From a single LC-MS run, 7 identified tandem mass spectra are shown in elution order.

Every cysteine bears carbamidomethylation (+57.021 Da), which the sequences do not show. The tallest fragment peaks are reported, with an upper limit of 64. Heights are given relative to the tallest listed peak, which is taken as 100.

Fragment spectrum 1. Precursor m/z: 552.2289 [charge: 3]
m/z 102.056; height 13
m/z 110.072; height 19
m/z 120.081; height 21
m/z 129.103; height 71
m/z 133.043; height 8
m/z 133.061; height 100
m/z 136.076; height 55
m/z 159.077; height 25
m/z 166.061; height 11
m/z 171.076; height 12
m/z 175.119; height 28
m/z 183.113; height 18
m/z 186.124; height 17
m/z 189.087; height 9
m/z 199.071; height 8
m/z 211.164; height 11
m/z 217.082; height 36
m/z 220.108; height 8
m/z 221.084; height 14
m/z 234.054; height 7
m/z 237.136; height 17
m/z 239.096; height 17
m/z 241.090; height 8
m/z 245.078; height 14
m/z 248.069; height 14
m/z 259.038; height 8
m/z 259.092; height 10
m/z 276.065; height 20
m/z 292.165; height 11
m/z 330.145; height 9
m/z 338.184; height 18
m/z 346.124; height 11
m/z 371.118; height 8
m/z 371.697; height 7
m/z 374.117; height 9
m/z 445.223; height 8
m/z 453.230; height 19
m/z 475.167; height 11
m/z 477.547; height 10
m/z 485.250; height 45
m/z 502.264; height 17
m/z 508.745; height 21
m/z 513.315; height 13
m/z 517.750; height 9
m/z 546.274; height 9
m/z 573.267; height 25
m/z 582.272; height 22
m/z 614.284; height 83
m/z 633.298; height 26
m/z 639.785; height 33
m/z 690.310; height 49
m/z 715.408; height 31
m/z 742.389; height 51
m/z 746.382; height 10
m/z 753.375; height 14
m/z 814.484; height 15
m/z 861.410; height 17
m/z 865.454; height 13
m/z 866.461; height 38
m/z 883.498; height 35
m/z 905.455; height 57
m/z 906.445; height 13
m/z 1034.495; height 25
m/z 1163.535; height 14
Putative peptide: DCTDEEYKEFYR - 0.99
Elemental formula: C71H99N17O27S | Error: +1.9 ppm | Backbone bonds with an ion: 9 of 11 | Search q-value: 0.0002
Assigned peaks: 102.06: imm(E), 120.08: imm(F), 133.04: imm(C(cam)), 136.08: imm(Y), 175.12: y1, 189.09: int TD-CO, 199.07: int TD-H2O, 217.08: int TD, 245.08: int DE, 248.07: a2, 259.09: int EE, 276.07: b2, 292.17: int YK, 338.18: y2, 346.12: int TDE, 371.70: y5²⁺, 374.12: int DEE, 453.23: y6²⁺, 475.17: int TDEE, 485.25: y3, 508.75: y7-H2O²⁺, 517.75: y7²⁺, 573.27: y8-H2O²⁺, 582.27: y8²⁺, 639.79: y9²⁺, 690.31: y10²⁺, 742.39: y5, 905.46: y6, 1034.50: y7, 1163.54: y8

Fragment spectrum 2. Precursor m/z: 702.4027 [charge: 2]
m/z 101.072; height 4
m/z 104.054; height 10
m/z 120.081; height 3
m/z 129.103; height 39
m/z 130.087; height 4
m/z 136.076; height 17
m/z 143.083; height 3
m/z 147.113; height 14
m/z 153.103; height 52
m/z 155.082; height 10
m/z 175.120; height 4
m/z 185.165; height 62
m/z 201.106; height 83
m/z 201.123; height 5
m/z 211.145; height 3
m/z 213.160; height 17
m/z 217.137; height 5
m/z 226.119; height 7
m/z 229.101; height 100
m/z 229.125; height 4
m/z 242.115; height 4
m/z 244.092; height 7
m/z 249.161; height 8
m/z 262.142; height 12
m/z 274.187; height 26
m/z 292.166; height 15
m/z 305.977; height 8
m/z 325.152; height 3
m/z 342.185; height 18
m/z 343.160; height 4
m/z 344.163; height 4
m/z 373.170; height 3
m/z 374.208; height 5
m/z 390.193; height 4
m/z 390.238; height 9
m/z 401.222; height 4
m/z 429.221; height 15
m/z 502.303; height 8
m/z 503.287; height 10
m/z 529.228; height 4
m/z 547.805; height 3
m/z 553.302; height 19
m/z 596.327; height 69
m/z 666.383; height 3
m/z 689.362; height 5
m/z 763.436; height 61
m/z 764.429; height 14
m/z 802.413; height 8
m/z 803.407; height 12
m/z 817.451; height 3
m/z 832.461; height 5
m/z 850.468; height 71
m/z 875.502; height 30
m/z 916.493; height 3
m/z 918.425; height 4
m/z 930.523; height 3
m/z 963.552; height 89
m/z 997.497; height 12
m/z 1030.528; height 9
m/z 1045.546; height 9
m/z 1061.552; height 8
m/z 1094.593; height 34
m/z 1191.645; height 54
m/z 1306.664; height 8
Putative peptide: IVPMISPIYKDK - 0.99
Elemental formula: C66H110N14O17S | Error: +1.0 ppm | Backbone bonds with an ion: 10 of 11 | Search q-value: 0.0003
Assigned peaks: 104.05: imm(M), 129.10: y1-H2O, 130.09: y1-NH3, 136.08: imm(Y), 147.11: y1, 185.17: a2, 201.11: int PM-CO, 201.12: int IS, 211.15: int PI, 213.16: b2, 229.10: int PM, 262.14: y2, 292.17: int YK, 342.19: int PMI, 374.21: int PIY, 390.24: y3, 502.30: int PIYK, 547.81: y9²⁺, 553.30: y4, 596.33: y10²⁺, 666.38: y5, 763.44: y6, 832.46: y7-H2O, 850.47: y7, 963.55: y8, 1094.59: y9, 1191.65: y10
Likely also present: MDQNLNWLNEK (2+, m/z 702.83): 503.29: y4, 689.36: y5, 803.41: y6, 916.49: y7, 1030.53: y8

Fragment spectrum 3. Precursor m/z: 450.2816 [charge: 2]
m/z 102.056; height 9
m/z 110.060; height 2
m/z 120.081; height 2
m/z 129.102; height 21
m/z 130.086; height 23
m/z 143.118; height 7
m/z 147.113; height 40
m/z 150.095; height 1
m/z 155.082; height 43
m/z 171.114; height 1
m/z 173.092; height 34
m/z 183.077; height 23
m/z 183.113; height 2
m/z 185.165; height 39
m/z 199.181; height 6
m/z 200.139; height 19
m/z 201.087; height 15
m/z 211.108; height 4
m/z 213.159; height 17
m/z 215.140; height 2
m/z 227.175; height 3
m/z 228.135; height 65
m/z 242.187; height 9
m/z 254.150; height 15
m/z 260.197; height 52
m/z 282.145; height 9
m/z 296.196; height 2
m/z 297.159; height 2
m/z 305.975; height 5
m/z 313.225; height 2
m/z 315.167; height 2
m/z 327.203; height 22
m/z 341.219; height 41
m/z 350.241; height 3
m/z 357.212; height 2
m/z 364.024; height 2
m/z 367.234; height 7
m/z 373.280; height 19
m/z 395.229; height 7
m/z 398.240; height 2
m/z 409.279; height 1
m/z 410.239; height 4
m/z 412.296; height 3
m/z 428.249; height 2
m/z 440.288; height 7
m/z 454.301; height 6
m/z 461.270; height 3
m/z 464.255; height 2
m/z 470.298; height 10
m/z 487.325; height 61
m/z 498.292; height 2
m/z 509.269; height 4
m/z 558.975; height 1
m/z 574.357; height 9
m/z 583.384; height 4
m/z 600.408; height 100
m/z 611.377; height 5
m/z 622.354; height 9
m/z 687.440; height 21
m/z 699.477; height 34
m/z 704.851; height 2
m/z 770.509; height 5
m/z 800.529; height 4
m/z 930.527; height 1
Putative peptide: EAVLNILK - 0.99
Elemental formula: C41H74N10O12 | Error: -0.1 ppm | Backbone bonds with an ion: 7 of 7 | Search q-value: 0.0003
Assigned peaks: 102.06: a1, 129.10: y1-H2O, 130.09: y1-NH3, 143.12: int AV-CO, 147.11: y1, 171.11: int AV, 173.09: a2, 183.08: b2-H2O, 185.17: int VL-CO, 199.18: int IL-CO, 200.14: int LN-CO, 201.09: b2, 213.16: int VL, 227.18: int IL, 228.14: int LN, 242.19: y2-H2O, 260.20: y2, 282.15: b3-H2O, 327.20: int VLN, 341.22: int LNI, 350.24: y6²⁺, 373.28: y3, 395.23: b4-H2O, 398.24: int AVLN, 440.29: int VLNI, 454.30: int LNIL, 470.30: y4-NH3, 487.33: y4, 509.27: b5-H2O, 583.38: y5-NH3, 600.41: y5, 622.35: b6-H2O, 699.48: y6, 770.51: y7

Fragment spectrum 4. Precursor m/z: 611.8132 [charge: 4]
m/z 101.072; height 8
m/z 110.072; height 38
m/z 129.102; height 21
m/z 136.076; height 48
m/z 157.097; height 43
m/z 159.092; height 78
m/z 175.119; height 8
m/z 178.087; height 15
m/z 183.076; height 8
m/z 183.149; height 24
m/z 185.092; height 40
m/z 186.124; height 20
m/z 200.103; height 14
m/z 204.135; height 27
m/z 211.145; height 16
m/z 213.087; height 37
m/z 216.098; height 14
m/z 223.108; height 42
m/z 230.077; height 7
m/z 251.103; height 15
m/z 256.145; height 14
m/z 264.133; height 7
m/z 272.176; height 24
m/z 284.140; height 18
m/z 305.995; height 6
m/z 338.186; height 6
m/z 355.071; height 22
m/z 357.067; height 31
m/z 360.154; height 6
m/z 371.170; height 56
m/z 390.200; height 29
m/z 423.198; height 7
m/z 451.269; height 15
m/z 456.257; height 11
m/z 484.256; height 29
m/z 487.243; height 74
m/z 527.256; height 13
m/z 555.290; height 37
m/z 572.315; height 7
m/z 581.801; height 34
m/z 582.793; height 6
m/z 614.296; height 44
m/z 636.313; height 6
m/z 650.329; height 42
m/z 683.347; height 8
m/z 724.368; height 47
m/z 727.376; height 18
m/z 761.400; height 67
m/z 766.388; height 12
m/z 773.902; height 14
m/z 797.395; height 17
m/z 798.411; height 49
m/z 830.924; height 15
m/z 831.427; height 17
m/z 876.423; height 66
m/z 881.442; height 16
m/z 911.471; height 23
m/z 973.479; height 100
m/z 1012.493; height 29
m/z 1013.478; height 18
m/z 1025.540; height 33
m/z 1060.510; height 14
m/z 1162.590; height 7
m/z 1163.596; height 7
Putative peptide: SPWLAQTNVGDIHNIAISHGEGK - 0.99
Elemental formula: C107H166N32O34 | Error: -0.3 ppm | Backbone bonds with an ion: 17 of 22 | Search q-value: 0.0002
Assigned peaks: 101.07: imm(Q), 110.07: imm(H), 129.10: y1-H2O, 157.10: a2, 159.09: imm(W), 185.09: b2, 186.12: y2-H2O, 200.10: int AQ, 204.14: y2, 216.10: int TN, 256.15: int PW-CO, 264.13: y5²⁺, 284.14: int PW, 371.17: b3, 390.20: y4, 423.20: int GDIH, 456.26: y9²⁺, 484.26: b4, 527.26: y5, 555.29: b5, 581.80: y11²⁺, 614.30: y6, 683.35: b6, 724.37: y14²⁺, 727.38: y7, 766.39: b7-H2O, 773.90: y15²⁺, 798.41: y8, 830.92: y16²⁺, 831.43: y16²⁺ M+1, 881.44: y17²⁺, 1025.54: y10, 1162.59: y11, 1163.60: y11 M+1
Likely also present: YSPDFYIYR (2+, m/z 612.29): 175.12: y1, 251.10: b2, 451.27: y3, 761.40: y5, 876.42: y6, 973.48: y7, 1060.51: y8

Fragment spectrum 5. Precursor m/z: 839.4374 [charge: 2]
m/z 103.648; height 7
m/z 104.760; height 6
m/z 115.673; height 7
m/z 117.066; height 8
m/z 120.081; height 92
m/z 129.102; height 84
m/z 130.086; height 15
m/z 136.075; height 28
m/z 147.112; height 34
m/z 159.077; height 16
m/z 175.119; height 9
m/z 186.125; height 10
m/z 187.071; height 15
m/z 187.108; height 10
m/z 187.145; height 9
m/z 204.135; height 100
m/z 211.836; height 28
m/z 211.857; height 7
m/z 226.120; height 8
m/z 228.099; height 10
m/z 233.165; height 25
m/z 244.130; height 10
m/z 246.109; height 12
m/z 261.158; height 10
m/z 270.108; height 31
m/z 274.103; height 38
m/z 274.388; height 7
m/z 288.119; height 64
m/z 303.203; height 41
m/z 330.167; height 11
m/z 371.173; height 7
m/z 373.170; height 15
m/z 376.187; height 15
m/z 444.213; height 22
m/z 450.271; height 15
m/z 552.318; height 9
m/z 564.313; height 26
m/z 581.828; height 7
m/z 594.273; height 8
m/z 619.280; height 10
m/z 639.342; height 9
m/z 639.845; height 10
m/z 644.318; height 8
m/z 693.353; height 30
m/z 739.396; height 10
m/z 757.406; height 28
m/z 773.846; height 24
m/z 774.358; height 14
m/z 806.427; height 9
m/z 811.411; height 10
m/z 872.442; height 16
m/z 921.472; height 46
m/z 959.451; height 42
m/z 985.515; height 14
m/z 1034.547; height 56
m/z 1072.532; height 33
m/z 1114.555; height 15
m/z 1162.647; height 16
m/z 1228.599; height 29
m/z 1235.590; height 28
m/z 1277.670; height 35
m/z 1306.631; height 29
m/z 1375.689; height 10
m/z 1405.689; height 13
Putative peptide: GETLDKLDIENFVGK - 0.99
Elemental formula: C74H120N18O26 | Error: -1.1 ppm | Backbone bonds with an ion: 13 of 14 | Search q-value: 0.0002
Assigned peaks: 120.08: imm(F), 129.10: y1-H2O, 130.09: y1-NH3, 147.11: y1, 159.08: a2, 186.13: y2-H2O, 187.07: b2, 187.11: y2-NH3, 204.14: y2, 244.13: int DK, 270.11: b3-H2O, 288.12: b3, 303.20: y3, 330.17: int TLD, 450.27: y4, 564.31: y5, 581.83: y10²⁺, 639.34: y11²⁺, 639.85: y11²⁺ M+1, 644.32: b6, 693.35: y6, 739.40: b7-H2O, 757.41: b7, 806.43: y7, 872.44: b8, 921.47: y8, 985.52: b9, 1034.55: y9, 1114.56: b10, 1162.65: y10, 1228.60: b11, 1277.67: y11, 1375.69: b12

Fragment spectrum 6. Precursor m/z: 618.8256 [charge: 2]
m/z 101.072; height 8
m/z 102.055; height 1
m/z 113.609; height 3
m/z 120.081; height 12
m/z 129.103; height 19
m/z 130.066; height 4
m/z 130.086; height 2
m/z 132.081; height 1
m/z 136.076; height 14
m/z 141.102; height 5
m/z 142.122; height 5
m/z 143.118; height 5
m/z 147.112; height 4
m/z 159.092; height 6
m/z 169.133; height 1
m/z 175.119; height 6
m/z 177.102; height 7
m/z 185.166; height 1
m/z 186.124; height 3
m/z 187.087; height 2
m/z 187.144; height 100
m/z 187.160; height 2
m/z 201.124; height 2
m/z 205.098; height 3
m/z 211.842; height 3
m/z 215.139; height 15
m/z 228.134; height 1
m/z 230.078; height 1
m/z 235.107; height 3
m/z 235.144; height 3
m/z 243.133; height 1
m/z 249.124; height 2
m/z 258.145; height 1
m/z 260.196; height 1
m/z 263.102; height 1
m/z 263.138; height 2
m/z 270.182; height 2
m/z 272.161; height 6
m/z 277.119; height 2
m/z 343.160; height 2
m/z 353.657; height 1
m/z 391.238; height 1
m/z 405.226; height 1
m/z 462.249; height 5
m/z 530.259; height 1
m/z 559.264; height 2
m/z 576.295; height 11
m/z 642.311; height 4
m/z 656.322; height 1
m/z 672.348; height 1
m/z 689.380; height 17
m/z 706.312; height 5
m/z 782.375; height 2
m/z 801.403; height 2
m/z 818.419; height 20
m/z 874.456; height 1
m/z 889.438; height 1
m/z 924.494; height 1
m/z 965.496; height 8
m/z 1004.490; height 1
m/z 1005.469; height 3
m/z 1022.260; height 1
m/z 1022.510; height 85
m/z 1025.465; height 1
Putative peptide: TIGFELNGMVR - 0.99
Elemental formula: C54H89N15O16S | Error: +2.8 ppm | Backbone bonds with an ion: 8 of 10 | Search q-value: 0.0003
Assigned peaks: 102.06: imm(E), 120.08: imm(F), 175.12: y1, 177.10: int GF-CO, 187.14: a2, 205.10: int GF, 215.14: b2, 228.13: int LN, 243.13: int EL, 249.12: int FE-CO, 272.16: b3, 277.12: int FE, 405.23: y3, 462.25: y4, 530.26: b5-H2O, 559.26: y5-NH3, 576.30: y5, 672.35: y6-NH3, 689.38: y6, 801.40: y7-NH3, 818.42: y7, 965.50: y8, 1004.49: y9-H2O, 1022.51: y9

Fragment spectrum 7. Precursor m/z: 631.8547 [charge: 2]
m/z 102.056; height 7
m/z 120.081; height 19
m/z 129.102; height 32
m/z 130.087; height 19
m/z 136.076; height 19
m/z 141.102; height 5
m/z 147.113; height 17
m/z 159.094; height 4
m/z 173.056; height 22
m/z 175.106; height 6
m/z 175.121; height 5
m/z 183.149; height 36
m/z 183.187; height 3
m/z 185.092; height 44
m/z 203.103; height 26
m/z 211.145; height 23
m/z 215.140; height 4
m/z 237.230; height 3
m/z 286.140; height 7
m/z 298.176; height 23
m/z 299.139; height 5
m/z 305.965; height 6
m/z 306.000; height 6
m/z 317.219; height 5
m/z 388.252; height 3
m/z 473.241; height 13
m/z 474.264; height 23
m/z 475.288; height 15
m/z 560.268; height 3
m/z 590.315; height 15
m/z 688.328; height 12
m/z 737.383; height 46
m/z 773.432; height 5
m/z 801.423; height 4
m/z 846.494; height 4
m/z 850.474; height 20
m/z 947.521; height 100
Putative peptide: TTIPLFDSAGIK - 0.99
Elemental formula: C58H95N13O18 | Error: +2.4 ppm | Backbone bonds with an ion: 9 of 11 | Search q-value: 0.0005
Assigned peaks: 120.08: imm(F), 129.10: y1-H2O, 130.09: y1-NH3, 147.11: y1, 175.11: a2, 183.15: int IP-CO, 185.09: b2-H2O, 203.10: b2, 211.15: int IP, 215.14: int TI, 298.18: b3-H2O, 317.22: y3, 388.25: y4, 473.24: int PLFD, 474.26: y9²⁺, 475.29: y5, 590.32: y6, 737.38: y7, 850.47: y8, 947.52: y9

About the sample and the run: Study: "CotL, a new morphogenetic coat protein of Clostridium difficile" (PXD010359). Sample origin: Clostridioides difficile 630. Experimental condition: strain: 630; material: spores; extract: total spore proteins, urea 8 M. Protease: trypsin. Acquisition details: instrument Q Exactive HF, fragmentation HCD.